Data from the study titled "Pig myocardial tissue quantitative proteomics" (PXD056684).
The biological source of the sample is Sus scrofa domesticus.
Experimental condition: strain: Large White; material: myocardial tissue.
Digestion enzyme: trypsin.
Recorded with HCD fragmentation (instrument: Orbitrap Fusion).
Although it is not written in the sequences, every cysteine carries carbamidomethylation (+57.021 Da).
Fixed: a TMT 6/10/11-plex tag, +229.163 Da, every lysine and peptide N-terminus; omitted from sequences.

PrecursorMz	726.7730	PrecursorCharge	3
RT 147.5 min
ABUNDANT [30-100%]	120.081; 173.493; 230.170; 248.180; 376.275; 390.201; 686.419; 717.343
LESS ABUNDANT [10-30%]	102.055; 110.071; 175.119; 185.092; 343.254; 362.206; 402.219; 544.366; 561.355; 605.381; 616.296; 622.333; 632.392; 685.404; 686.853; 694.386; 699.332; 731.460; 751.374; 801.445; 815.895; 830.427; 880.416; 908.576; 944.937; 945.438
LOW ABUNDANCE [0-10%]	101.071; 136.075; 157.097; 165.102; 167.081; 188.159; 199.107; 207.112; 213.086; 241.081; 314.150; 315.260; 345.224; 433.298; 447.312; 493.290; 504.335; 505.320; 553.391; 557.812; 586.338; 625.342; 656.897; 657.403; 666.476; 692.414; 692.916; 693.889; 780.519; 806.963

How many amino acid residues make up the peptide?
16 residues in total.

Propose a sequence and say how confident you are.
LPILNQPTNQVVANAK
Assignment confidence: 99%
Runners-up: none close

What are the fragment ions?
[(101.071, "imm(Q)"), (230.170, "whole tag"), (315.260, "a(1)"), (343.254, "b(1)"), (376.275, "y(1)"), (447.312, "y(2)"), (553.391, "b(3)"), (561.355, "y(3)"), (632.392, "y(4)"), (666.476, "b(4)"), (731.460, "y(5)"), (780.519, "b(5)"), (908.576, "b(6)")]